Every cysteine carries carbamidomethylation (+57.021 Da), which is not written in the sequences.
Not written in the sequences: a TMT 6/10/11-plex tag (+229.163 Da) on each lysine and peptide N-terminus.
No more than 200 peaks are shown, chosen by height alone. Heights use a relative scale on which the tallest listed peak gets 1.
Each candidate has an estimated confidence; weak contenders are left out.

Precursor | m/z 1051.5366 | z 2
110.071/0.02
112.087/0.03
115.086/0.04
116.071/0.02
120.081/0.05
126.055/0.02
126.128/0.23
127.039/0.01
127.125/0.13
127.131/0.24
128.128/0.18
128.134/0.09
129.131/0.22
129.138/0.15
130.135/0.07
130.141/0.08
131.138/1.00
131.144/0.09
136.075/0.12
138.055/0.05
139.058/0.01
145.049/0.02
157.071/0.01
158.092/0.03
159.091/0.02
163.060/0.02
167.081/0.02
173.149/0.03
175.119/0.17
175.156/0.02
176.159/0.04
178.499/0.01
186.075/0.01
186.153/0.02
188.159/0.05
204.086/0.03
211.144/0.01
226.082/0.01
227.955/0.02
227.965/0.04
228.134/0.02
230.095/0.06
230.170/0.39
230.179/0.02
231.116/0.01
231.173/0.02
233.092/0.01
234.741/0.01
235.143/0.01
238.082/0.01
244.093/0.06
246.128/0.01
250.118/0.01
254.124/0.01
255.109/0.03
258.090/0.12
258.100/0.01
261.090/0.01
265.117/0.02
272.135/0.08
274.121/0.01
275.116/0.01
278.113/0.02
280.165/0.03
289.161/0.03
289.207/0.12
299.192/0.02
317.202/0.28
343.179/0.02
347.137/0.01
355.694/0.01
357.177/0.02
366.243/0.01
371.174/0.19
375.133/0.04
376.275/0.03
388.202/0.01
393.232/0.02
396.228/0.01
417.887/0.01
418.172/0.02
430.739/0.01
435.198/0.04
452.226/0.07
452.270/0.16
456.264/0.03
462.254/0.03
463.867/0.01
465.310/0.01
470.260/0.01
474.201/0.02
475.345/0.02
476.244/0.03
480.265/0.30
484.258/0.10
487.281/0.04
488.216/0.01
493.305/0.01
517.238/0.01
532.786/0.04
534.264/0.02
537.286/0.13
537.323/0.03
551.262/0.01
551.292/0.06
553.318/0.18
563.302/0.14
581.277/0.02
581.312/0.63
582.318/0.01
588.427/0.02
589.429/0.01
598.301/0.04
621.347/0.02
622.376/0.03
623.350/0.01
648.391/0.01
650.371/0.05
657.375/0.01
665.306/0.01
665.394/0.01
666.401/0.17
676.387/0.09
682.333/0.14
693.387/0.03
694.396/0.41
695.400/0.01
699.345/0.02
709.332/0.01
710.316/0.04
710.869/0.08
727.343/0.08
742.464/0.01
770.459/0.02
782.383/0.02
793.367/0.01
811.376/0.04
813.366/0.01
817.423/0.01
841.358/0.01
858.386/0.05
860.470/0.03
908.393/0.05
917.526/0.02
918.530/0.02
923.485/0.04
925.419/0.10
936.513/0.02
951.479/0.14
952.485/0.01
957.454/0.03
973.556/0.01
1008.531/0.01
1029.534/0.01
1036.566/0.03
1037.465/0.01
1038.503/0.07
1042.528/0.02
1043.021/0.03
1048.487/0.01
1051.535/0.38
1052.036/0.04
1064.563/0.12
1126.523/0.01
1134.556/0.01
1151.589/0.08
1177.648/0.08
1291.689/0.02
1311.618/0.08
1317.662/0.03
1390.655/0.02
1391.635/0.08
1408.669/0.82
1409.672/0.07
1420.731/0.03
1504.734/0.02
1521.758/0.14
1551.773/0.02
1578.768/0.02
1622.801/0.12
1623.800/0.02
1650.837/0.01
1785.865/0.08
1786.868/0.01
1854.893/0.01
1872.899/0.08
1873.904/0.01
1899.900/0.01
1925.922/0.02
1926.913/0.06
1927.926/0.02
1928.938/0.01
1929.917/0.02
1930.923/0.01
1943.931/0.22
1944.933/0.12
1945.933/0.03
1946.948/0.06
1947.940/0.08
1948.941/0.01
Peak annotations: y1 +R = 175.12 | y2 +N = 289.16 | y3 +Y = 452.23 | y4 +V = 551.29 | y5 +M = 682.33 | y6 +E = 811.38 | y7 +N = 925.42 | y8 +I = 1038.50 | y9 +L = 1151.59 | y10 +C = 1311.62 | y11 +P = 1408.67 | y12 +L = 1521.76 | y13 +T = 1622.80 | y14 +Y = 1785.87 | b1 +S = 317.20 | b2 +Y = 480.27 | b3 +T = 581.31 | b4 +L = 694.40 | b6 +PC = 951.48 | b7 +L = 1064.56 | b8 +I = 1177.65 | b9 +N = 1291.69 | b10 +E = 1420.73 | b11 +M = 1551.77 | b12 +V = 1650.84 | y1-NH3 = 158.09 | y2-NH3 = 272.14 | y3-NH3 = 435.20 | y4-NH3 = 534.26 | y5-NH3 = 665.31 | y6-H2O = 793.37 | y7-NH3 = 908.39 | y9-NH3 = 1134.56 | y11-H2O = 1390.66 | y11-NH3 = 1391.64 | y12-NH3 = 1504.73 | b2-H2O = 462.25 | b3-H2O = 563.30 | b4-H2O = 676.39 | a1 = 289.21 | a2 = 452.27 | a3 = 553.32 | a4 = 666.40 | a6 = 923.49 | a7 = 1036.57 | parent-H2O^2 = 1042.53 | parent-NH3^2 = 1043.02 | parent^2 = 1051.54 | LP internal = 211.14 | NE-H2O internal = 226.08 | IN internal = 228.13 | PC-CO internal = 230.10 | MV internal = 231.12 | NE internal = 244.09 | CL-CO internal = 246.13 | YN-CO internal = 250.12 | PC internal = 258.09 | EM internal = 261.09 | YT internal = 265.12 | CL internal = 274.12 | YN internal = 278.11 | INE internal = 357.18 | LPC internal = 371.17 | NEM internal = 375.13 | LINE internal = 470.26 | NEMV internal = 474.20 | LPCL internal = 484.26 | INEM internal = 488.22 | PCLIN internal = 598.30 | PCLINE internal = 727.34 | imm R-NH3 = 112.09 | imm Y = 136.08 | tag ion = 230.17 | tag reporter = 126.13 | tag reporter = 127.13 | tag reporter = 127.13 | tag reporter = 128.13 | tag reporter = 128.13 | tag reporter = 129.13 | tag reporter = 129.14 | tag reporter = 130.14 | tag reporter = 130.14 | tag reporter = 131.14 | tag reporter = 131.14 | tag ion iso1 = 231.17 | b3 iso1 = 582.32 | b4 iso1 = 695.40 | b6 iso1 = 952.49 | parent^2 iso1 = 1052.04 | y11 iso1 = 1409.67 | y13 iso1 = 1623.80 | y14 iso1 = 1786.87
Ranking:
1) SYTLPCLINEMVYNR | secure
Modifications: only the fixed ones | Theoretical neutral mass: 2101.0539 Da | Explained intensity: 78% | Backbone bonds with an ion: 14 of 14 | Residues the ladder does not order: none

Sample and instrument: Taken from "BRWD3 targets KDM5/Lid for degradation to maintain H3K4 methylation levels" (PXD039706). This sample is of Drosophila melanogaster origin. Recorded for this sample: material: embryos; time: 18-24 h after egg laying; extract: anti-HA immunoprecipitation; mixed conditions: BRWD3-HA IP and Oregon-R control IP, 3 replicates each. Cleavage enzyme: trypsin. Recorded with HCD fragmentation (instrument: Orbitrap Fusion).